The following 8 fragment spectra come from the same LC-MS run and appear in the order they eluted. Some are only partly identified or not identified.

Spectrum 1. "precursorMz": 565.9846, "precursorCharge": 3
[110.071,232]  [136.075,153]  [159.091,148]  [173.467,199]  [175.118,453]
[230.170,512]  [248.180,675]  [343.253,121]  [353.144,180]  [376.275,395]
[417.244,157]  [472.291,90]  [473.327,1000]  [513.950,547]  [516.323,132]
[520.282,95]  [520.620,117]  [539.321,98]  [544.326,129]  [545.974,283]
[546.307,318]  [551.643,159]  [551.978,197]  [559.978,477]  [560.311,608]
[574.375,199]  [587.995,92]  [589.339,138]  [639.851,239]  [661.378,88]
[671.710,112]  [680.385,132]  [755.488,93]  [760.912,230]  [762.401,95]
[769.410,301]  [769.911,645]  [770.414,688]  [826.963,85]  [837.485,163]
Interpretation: [+229.1629]-LEIVAHRDDIER isolated at M+1
Certainty: 65%
Not ruled out: none of these, probability 35%
Ions assigned:
560.311 → prec-NH3 3+ 13C
230.170 → cleaved tag
559.978 → prec-NH3 3+
175.118 → y1
639.851 → b9 2+
110.071 → imm(H)
760.912 → b11 2+
417.244 → y3
343.253 → b1
755.488 → b5
472.291 → b2

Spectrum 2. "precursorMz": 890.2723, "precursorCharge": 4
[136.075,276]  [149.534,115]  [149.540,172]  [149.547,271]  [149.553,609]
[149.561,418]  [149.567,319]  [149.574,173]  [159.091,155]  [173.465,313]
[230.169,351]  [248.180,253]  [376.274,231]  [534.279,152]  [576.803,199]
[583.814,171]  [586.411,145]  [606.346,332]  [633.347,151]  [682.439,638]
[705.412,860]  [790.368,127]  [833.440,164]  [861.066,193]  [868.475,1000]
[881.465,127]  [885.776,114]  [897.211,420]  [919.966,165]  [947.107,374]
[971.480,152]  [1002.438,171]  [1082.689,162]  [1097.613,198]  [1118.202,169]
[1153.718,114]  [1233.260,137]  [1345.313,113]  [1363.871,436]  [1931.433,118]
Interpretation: [+229.1629]-SAFAVYPQGTAAGTITAK[+229.1629]PPPK[+229.1629]EPLK[+229.1629] isolated at M+1
Certainty: 85%
Not ruled out: [+229.1629]-SAFAVYPQ[+0.9840]GTAAGTITAK[+229.1629]PPPK[+229.1629]EPLK[+229.1629], probability 5%
The extra dalton could be deamidation or an isotope peak.
Backbone bonds with an ion: 11 of 25; Protein's organism: Chaetomium thermophilum
Ions assigned, assuming the first:
868.475 → b6
705.412 → b5
682.439 → y8 2+
1363.871 → y8
897.211 → y20 3+
947.107 → y11 2+
230.169 → cleaved tag
606.346 → b4
136.075 → imm(Y)
376.274 → y1
1097.613 → b18 2+
861.066 → y9 2+
1118.202 → y15 2+
1082.689 → y14 2+
586.411 → y3
1153.718 → y16 2+
885.776 → prec-NH3 4+
1345.313 → y20 2+

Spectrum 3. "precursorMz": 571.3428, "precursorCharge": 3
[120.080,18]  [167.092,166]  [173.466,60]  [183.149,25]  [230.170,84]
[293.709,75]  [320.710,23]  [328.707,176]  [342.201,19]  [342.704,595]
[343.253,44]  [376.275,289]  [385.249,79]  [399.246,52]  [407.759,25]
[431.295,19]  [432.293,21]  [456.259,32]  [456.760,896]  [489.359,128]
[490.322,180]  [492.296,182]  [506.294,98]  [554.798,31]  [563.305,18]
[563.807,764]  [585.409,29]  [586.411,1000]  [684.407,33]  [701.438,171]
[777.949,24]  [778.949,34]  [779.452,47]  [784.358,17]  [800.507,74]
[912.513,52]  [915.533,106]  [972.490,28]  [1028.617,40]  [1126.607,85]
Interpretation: [+229.1629]-IFH[+57.0215]IDVDPLK[+229.1629]
Certainty: 90%
Not ruled out: n/a
Backbone bonds with an ion: 9 of 9; Protein's organism: Chaetomium thermophilum
Ions assigned:
586.411 → y3
456.760 → b5 2+
563.807 → b7 2+
342.704 → b3 2+
376.275 → y1
490.322 → b2
701.438 → y4
489.359 → y2
915.533 → y6
506.294 → b6 2+
1126.607 → b7
230.170 → cleaved tag
293.709 → y3 2+
800.507 → y5
912.513 → b5
399.246 → b4 2+
343.253 → b1
1028.617 → y7
684.407 → b3
554.798 → b7-H2O 2+
120.080 → imm(F)

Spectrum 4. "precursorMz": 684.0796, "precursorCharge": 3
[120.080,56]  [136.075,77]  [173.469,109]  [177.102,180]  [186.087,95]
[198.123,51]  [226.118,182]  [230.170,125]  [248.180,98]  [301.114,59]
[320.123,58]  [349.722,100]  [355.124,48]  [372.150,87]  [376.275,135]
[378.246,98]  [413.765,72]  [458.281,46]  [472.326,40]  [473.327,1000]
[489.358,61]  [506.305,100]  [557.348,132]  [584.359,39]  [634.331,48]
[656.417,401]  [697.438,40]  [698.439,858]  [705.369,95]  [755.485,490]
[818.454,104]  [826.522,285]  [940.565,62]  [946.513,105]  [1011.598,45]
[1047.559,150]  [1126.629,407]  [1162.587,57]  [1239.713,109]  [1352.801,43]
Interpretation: [+229.1629]-VEVVVANADLIPQPK[+229.1629]
Certainty: 99%
Not ruled out: n/a
Backbone bonds with an ion: 12 of 14; Protein's organism: Chaetomium thermophilum
Ions assigned:
473.327 → y2
698.439 → y4
755.485 → b5
1126.629 → b9
656.417 → b4
826.522 → b6
226.118 → int(PQ)
376.275 → y1
557.348 → b3
230.170 → cleaved tag
1239.713 → b10
349.722 → y4 2+
186.087 → int(AN)
372.150 → int(ANAD)
940.565 → b7
301.114 → int(NAD)
198.123 → int(PQ-CO)
458.281 → b2
1011.598 → b8
1352.801 → b11
584.359 → y3-NH3

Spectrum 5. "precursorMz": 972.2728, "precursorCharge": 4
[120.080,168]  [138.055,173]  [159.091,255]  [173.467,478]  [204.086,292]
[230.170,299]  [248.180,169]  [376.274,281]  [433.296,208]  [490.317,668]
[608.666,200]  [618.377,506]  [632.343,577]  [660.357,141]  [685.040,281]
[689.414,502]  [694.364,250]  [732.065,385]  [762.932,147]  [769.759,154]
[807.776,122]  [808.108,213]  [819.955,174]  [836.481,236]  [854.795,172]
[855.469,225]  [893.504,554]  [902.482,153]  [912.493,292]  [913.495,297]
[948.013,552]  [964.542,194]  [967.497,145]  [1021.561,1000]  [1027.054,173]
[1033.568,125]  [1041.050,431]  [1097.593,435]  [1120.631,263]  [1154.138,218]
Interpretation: [+229.1629]-MLADK[+229.1629]IEQHNANAWLLNTGWVGAGFAQGGK[+229.1629] isolated at M+1
Certainty: 75%
Not ruled out: [+229.1629]-MLADK[+229.1629]IEQHNANAWLLN[+0.9840]TGWVGAGFAQGGK[+229.1629], probability 20%
The extra dalton could be deamidation or an isotope peak.
Protein's organism: Chaetomium thermophilum
Ions assigned, assuming the first:
1021.561 → y9
490.317 → y3
632.343 → b13 3+
893.504 → y7
948.013 → b13 2+
618.377 → y4
689.414 → y5
1097.593 → b15 2+
1041.050 → b14 2+
732.065 → b15 3+
230.170 → cleaved tag
912.493 → b12 2+
376.274 → y1
1120.631 → y10
159.091 → imm(W)
694.364 → b14 3+
836.481 → y6
855.469 → b11 2+
1154.138 → b16 2+
808.108 → b17 3+ 13C
433.296 → y2
608.666 → b12 3+
964.542 → y8
819.955 → b10 2+
120.080 → imm(F)
769.759 → b16 3+
762.932 → b9 2+
660.357 → b4
807.776 → b17 3+

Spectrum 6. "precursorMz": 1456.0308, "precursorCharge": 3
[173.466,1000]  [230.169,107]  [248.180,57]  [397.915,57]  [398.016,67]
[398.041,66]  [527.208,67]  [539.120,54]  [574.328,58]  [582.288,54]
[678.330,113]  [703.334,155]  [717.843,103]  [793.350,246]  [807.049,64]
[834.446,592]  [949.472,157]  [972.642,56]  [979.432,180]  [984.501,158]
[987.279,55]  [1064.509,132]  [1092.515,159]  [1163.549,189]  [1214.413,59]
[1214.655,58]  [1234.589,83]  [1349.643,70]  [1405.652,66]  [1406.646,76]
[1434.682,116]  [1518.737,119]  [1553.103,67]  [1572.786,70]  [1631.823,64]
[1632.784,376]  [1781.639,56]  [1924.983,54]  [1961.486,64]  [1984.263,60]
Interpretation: [+229.1629]-FADDDWLAANGLLPNDAENTSSSVPTPTATDDPYGGATIR isolated at M+1
Certainty: 80%
Not ruled out: none of these, probability 20%
Ions assigned:
834.446 → y8
1632.784 → y16
793.350 → b5
1163.549 → b8
979.432 → b6
1092.515 → b7
949.472 → y9
1518.737 → b12
1434.682 → y14
678.330 → b4
230.169 → cleaved tag
717.843 → y14 2+
1234.589 → b9
1406.646 → b11 13C
527.208 → int(PNDAE)
1405.652 → b11
1631.823 → b13
574.328 → y6

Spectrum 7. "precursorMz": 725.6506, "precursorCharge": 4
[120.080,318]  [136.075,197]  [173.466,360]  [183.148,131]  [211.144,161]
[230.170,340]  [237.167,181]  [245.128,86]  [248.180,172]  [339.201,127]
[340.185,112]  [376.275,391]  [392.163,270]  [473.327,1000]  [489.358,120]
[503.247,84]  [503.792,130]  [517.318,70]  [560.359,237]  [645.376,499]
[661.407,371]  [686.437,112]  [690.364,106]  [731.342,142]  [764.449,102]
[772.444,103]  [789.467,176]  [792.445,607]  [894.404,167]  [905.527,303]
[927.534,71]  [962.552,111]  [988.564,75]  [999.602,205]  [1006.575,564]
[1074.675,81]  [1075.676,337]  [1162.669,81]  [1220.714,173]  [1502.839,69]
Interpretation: [+229.1629]-SLSQFLTPFM[+15.9949]PLEYPLQTSPK[+229.1629] isolated at M+1
Certainty: 98%
Not ruled out: n/a
Backbone bonds with an ion: 12 of 20; Protein's organism: Chaetomium thermophilum
Ions assigned:
473.327 → y2
792.445 → b5
1006.575 → b7
645.376 → b4
376.275 → y1
661.407 → y4
230.170 → cleaved tag
120.080 → imm(F)
905.527 → b6
392.163 → int(PFM[+15.9949])
560.359 → y3
999.602 → y7
136.075 → imm(Y)
237.167 → y2 2+
789.467 → y5
211.144 → int(PL)
731.342 → int(PFM[+15.9949]PLE)
183.148 → int(PL-CO)
339.201 → int(PLQ)
340.185 → int(PLE)
772.444 → y5-NH3
764.449 → a5
245.128 → int(PF)
503.247 → int(PLEY)
1162.669 → y8
988.564 → b7-H2O
517.318 → b3

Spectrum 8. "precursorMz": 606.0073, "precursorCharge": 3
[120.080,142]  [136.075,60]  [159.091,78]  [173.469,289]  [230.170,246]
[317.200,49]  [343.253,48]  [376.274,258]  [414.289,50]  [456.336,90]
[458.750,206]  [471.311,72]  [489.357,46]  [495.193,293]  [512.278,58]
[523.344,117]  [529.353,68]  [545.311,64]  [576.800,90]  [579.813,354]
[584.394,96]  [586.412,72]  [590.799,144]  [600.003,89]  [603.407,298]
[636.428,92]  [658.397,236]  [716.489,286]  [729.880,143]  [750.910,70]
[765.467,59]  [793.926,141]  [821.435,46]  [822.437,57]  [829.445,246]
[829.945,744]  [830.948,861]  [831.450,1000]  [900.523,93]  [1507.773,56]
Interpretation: [+229.1629]-SVLELEEEIFK[+229.1629] + a sodium ion in place of a proton (+21.982 Da) (site open)
Certainty: 90%
Not ruled out: n/a
Protein's organism: Chaetomium thermophilum
Ions assigned:
579.813 → y7 2+
376.274 → y1
230.170 → cleaved tag
658.397 → b4
458.750 → y5 2+
120.080 → imm(F)
523.344 → y2
900.523 → b6
636.428 → y3
600.003 → prec-H2O 3+
529.353 → b3
765.467 → y4
317.200 → b1

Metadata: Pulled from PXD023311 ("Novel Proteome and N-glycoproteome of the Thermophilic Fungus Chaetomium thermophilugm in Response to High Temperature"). Species: Thermochaetoides thermophila. Recorded for this sample: strain: CGMCC 3.17990; material: mycelium; medium: CCM medium; time: 3 days growth; temperature: 30, 50 and 55 °C mixed in one TMT set; fraction: 9. Proteins were subjected to digestion with trypsin. The mass spectrometer used was Q Exactive Plus, with HCD as the fragmentation method.